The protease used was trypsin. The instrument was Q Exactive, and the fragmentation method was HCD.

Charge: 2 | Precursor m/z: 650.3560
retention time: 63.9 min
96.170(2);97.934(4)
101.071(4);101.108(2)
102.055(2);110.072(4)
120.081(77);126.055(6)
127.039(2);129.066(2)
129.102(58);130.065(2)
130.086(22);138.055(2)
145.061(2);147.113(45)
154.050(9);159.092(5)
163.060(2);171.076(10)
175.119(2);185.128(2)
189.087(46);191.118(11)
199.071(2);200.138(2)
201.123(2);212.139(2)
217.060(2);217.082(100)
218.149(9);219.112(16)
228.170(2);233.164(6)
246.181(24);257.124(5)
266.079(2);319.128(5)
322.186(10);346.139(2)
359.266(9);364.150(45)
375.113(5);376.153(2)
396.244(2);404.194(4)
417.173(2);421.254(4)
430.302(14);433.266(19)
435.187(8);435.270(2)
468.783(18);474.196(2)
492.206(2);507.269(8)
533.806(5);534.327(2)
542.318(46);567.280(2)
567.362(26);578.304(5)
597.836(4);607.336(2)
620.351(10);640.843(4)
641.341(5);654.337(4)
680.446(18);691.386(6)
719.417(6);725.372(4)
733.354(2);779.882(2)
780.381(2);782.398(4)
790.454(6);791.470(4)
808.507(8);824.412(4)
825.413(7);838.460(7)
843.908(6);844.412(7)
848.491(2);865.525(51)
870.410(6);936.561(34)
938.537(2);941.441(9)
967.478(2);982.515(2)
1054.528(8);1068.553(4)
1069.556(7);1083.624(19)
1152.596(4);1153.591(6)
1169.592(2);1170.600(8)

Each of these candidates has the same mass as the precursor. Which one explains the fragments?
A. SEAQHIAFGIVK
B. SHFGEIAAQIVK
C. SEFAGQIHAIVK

C, i.e. SEFAGQIHAIVK.

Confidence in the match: firm
Peaks accounted for: y1 +K 147.11, y2 +V 246.18, y3 +I 359.27, y4 +A 430.30, y5 +H 567.36, y6 +I 680.45, y7 +Q 808.51, y8 +G 865.53, y8²⁺ 433.27, y9 +A 936.56, y9²⁺ 468.78, y10 +F 1083.62, y10²⁺ 542.32, b2 +SE 217.08, b3 +F 364.15, b4 +A 435.19, b5 +G 492.21, b7 +QI 733.35, b8 +H 870.41, b9 +A 941.44, b10 +I 1054.53, b11 +V 1153.59, y1-H2O 129.10, y1-NH3 130.09, y2-H2O 228.17, y7-NH3 791.47, y7-NH3²⁺ 396.24, y8-NH3 848.49, y10-NH3²⁺ 533.81, y11-H2O²⁺ 597.84, b2-H2O 199.07, b3-H2O 346.14, b4-H2O 417.17, b5-H2O 474.20, a2 189.09, int AG 129.07, int AI 185.13, int FA-CO 191.12, int FA 219.11, int AGQ 257.12, int IHA 322.19, int FAGQ 404.19, int HAIV 421.25, int IHAI 435.27, imm. Q 101.07, imm. K 101.11, imm. E 102.06, imm. H 110.07, imm. F 120.08